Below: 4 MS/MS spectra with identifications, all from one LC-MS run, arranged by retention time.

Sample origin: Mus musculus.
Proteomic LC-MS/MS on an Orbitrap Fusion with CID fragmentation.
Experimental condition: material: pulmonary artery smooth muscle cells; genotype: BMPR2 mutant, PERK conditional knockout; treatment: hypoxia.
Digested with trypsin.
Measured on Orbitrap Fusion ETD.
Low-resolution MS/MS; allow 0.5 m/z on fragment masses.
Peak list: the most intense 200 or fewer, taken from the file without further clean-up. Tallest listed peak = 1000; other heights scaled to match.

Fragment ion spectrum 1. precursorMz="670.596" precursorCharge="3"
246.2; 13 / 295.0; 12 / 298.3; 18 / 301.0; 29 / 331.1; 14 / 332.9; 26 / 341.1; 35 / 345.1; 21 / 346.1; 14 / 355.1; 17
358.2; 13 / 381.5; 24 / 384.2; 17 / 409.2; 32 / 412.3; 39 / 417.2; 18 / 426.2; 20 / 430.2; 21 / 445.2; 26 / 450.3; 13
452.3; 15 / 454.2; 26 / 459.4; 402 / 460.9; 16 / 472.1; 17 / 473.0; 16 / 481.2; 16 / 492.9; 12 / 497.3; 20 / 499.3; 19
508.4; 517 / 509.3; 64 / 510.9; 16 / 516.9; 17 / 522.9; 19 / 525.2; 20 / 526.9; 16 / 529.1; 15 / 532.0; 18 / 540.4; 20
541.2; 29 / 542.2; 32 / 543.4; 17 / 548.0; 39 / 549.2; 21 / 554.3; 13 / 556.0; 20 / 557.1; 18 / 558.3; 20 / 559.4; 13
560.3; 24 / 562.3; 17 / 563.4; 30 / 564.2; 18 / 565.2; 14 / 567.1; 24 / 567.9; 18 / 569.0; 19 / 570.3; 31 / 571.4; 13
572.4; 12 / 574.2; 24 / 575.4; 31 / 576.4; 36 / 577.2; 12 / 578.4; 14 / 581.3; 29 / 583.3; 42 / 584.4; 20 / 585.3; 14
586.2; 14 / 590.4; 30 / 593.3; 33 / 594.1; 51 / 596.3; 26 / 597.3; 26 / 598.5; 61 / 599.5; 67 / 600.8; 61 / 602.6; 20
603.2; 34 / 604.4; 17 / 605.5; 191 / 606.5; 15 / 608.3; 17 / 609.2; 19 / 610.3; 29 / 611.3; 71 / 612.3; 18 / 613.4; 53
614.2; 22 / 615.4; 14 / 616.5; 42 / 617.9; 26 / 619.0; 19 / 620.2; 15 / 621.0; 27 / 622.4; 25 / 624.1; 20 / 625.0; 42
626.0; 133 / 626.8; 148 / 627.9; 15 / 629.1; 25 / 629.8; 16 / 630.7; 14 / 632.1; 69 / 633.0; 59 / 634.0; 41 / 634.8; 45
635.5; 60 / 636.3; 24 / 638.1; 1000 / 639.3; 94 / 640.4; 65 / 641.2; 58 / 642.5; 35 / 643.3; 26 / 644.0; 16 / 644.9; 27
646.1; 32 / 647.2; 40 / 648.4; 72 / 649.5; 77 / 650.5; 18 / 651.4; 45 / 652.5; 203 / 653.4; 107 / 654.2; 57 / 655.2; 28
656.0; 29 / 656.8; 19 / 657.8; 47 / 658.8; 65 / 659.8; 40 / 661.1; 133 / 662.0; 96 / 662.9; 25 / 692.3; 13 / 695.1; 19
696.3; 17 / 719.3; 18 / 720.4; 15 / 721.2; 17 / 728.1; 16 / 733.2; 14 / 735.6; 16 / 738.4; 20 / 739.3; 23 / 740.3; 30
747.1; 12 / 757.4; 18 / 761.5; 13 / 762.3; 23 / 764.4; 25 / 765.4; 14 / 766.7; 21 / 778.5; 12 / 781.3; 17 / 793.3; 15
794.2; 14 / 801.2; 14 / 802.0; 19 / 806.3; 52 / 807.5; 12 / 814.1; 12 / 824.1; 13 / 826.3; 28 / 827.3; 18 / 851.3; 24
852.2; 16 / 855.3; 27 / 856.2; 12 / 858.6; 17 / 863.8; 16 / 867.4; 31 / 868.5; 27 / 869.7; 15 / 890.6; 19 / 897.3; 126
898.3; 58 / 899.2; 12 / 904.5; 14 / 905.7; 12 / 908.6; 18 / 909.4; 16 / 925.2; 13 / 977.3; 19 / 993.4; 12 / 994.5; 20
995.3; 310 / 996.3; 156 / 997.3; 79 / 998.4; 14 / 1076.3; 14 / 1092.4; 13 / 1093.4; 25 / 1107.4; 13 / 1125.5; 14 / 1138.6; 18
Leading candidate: GEDDYYTDGEESSDDGKK - 0.90
Modifications: none
Chemical formula: C81H116N20O40
Explained intensity: 20%
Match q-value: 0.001
Taxon: Mus musculus
Peak identities: 638.1 is b11++ | 508.4 is b9++ | 649.5 is y6 | 994.5 is y9 | 650.5 is y6 iso1

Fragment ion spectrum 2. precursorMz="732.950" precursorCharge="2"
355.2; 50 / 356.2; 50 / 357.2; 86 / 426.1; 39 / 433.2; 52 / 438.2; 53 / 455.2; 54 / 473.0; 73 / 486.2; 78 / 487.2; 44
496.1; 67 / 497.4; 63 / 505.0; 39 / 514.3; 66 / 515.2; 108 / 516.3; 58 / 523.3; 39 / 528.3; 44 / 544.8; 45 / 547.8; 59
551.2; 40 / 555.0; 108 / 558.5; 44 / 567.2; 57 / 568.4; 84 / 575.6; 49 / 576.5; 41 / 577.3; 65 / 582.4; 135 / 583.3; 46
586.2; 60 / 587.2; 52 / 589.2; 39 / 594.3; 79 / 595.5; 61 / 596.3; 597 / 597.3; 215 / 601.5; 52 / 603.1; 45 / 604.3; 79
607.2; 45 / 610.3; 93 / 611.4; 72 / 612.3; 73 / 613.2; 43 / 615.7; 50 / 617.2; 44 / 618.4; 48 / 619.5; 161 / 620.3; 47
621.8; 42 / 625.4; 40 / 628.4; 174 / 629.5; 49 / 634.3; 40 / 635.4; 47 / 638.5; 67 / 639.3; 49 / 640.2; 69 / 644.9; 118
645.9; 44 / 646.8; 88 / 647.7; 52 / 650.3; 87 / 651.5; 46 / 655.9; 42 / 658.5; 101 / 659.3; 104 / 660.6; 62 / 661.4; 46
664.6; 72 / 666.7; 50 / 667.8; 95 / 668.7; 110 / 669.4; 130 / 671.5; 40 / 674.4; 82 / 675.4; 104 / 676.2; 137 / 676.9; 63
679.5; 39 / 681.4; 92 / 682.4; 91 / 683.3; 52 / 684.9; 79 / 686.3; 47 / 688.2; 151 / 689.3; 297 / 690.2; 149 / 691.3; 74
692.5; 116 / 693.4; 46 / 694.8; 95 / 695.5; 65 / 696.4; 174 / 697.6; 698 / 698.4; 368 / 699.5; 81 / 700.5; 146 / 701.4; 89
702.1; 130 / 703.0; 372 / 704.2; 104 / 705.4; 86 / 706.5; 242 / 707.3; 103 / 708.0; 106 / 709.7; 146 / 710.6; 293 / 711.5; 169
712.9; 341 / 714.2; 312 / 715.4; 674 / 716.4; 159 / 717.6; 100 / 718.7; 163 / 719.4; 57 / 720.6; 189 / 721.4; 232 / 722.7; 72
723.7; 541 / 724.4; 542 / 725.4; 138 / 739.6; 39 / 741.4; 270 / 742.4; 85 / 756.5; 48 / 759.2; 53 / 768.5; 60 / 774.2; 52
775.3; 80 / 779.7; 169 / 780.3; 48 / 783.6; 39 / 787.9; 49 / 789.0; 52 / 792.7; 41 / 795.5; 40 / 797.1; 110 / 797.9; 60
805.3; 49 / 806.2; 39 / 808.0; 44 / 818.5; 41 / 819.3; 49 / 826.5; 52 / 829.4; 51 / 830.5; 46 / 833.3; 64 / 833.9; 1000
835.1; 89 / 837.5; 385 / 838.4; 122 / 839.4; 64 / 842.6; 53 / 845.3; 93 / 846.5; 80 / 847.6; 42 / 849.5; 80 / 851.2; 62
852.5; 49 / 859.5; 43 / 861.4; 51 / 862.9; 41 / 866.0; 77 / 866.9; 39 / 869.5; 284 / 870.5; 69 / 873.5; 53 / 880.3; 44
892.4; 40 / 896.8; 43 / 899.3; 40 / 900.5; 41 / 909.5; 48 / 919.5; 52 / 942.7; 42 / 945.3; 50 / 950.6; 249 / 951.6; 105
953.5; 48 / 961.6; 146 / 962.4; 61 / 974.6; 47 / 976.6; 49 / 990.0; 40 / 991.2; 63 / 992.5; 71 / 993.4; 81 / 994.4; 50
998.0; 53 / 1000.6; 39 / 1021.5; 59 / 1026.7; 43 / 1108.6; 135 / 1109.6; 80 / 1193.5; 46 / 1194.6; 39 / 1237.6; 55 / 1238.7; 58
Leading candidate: KVESALIKPINPR - 0.99
Modifications: none
Chemical formula: C66H117N19O18
Explained intensity: 22%
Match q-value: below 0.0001
Taxon: Mus musculus
Peak identities: 596.3 is y5 | 724.4 is y6 | 723.7 is precursor-H2O++ | 837.5 is y7 | 869.5 is b8 | 741.4 is b7 | 950.6 is y8 | 597.3 is y5 iso1 | 628.4 is b6 | 619.5 is y11++ | 725.4 is y6 iso1 | 1108.6 is y10 | 838.4 is y7 iso1 | 515.2 is b5 | 555.0 is y10++ | 951.6 is y8 iso1 | 357.2 is b3 | 742.4 is b7 iso1 | 1109.6 is y10 iso1 | 870.5 is b8 iso1 | 629.5 is b6 iso1

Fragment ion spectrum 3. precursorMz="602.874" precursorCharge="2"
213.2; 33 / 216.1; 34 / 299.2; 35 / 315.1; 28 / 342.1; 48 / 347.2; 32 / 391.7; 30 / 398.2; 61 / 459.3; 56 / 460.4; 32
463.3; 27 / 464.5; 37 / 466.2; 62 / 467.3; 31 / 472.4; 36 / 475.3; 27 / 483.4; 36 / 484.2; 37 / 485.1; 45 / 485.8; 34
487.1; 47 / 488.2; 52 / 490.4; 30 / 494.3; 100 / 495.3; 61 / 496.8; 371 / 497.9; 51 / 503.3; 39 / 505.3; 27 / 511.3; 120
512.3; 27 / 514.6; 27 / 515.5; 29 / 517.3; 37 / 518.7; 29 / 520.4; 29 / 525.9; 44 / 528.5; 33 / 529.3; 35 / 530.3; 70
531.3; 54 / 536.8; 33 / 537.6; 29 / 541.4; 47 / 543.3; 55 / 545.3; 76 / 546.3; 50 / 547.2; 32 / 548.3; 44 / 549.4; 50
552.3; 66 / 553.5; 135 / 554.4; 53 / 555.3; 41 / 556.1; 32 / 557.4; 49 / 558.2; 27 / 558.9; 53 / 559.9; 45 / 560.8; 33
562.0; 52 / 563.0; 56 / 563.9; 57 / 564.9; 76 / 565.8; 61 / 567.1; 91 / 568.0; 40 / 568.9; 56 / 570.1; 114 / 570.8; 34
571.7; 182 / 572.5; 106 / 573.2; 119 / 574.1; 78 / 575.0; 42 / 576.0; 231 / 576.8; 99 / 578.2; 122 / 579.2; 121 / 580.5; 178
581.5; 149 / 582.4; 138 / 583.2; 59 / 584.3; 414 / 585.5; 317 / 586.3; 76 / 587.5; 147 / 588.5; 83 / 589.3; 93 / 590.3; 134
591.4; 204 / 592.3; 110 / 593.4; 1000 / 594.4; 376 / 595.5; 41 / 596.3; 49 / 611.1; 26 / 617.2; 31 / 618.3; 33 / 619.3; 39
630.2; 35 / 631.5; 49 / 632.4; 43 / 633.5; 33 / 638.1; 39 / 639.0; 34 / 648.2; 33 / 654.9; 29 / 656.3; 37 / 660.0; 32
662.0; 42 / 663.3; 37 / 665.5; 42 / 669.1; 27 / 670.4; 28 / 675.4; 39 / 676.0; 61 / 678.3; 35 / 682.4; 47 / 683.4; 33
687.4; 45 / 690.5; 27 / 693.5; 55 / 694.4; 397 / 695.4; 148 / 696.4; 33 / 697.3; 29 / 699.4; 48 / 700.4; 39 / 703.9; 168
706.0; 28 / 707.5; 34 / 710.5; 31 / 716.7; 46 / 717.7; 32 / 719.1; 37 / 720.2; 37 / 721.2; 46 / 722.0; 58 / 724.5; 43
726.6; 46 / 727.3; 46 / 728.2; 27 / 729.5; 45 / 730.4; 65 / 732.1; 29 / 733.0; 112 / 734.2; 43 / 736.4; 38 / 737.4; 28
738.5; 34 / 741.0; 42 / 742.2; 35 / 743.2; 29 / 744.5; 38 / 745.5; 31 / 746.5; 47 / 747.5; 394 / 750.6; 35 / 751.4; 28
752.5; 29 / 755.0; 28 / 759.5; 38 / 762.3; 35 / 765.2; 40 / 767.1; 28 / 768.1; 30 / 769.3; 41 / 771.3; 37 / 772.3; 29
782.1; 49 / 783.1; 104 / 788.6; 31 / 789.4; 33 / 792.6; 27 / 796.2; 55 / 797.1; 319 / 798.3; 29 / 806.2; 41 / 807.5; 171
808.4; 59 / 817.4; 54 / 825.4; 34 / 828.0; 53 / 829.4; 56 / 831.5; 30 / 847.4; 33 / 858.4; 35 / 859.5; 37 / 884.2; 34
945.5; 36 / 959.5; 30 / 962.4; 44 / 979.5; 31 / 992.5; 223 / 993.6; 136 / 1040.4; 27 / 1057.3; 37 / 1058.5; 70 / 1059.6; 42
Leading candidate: VIGQLPLHTVK - 0.99
Modifications: none
Chemical formula: C56H97N15O14
Explained intensity: 24%
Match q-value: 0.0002
Taxon: Mus musculus
Peak identities: 593.4 is precursor-H2O++ | 694.4 is y6 | 496.8 is y9++ | 992.5 is y9 | 591.4 is b6-NH3 | 807.5 is y7 | 695.4 is y6 iso1 | 993.6 is y9 iso1 | 553.5 is y10++ | 590.3 is b6-H2O | 511.3 is b5 | 494.3 is b5-NH3 | 398.2 is b4 | 808.4 is y7 iso1 | 347.2 is y3 | 959.5 is b9 | 512.3 is b5 iso1

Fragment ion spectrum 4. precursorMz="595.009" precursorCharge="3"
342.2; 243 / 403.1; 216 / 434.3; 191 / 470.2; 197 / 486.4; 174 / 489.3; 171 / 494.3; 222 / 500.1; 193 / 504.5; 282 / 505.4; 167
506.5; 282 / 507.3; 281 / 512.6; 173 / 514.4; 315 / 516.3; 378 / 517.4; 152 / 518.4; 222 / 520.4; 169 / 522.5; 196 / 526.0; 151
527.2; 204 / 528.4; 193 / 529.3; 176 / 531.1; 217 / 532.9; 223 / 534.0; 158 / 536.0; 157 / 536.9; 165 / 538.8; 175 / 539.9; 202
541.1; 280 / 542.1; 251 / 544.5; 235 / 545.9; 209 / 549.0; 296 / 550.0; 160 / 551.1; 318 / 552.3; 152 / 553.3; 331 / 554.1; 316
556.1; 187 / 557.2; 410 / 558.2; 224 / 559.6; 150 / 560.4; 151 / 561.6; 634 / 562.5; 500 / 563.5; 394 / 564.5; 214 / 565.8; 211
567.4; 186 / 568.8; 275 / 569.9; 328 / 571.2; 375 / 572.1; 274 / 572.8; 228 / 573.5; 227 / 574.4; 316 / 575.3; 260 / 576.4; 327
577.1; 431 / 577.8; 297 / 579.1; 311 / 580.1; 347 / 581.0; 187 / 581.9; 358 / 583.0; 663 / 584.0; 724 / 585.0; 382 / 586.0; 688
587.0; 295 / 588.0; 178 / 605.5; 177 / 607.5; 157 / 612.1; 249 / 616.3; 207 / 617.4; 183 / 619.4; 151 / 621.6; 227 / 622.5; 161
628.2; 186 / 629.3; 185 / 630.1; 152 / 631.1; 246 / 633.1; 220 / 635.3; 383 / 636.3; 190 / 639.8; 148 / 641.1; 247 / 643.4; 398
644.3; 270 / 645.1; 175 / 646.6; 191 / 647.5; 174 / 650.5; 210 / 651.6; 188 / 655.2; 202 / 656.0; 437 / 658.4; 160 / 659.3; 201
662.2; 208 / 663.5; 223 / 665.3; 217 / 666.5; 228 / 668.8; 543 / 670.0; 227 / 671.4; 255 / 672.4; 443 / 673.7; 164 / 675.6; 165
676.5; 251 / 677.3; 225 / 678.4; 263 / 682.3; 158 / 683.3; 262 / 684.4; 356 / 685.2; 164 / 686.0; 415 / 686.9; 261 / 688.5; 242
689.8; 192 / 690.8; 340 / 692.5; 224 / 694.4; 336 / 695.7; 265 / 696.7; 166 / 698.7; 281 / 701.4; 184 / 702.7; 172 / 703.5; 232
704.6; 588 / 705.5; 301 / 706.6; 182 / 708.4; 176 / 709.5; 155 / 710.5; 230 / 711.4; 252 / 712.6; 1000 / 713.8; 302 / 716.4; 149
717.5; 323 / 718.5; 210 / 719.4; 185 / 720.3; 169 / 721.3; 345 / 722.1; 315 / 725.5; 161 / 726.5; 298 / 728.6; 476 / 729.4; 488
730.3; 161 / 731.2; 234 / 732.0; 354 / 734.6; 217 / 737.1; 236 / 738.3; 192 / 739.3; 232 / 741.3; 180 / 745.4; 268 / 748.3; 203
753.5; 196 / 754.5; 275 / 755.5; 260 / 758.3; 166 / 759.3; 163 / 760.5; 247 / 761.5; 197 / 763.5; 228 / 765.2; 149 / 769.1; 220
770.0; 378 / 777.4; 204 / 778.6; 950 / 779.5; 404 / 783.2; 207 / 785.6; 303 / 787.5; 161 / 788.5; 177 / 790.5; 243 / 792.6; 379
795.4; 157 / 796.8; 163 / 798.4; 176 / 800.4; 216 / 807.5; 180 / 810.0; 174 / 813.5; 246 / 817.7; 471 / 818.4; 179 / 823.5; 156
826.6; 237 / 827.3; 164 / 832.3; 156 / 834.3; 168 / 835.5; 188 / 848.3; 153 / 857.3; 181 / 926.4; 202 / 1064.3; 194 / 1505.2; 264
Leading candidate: VTVPESSLITLETAPLL - 0.90
Modifications: none
Chemical formula: C81H139N17O27
Explained intensity: 9%
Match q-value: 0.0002
Taxon: Mus musculus
Peak identities: 712.6 is b14-H2O++ | 686.0 is b13++ | 643.4 is y6 | 635.3 is b12++ | 770.0 is b15++ | 571.2 is b11++ | 721.3 is b14++ | 514.4 is y5 or b10++ | 813.5 is b8 | 342.2 is y3 | 826.6 is b16++ | 926.4 is b9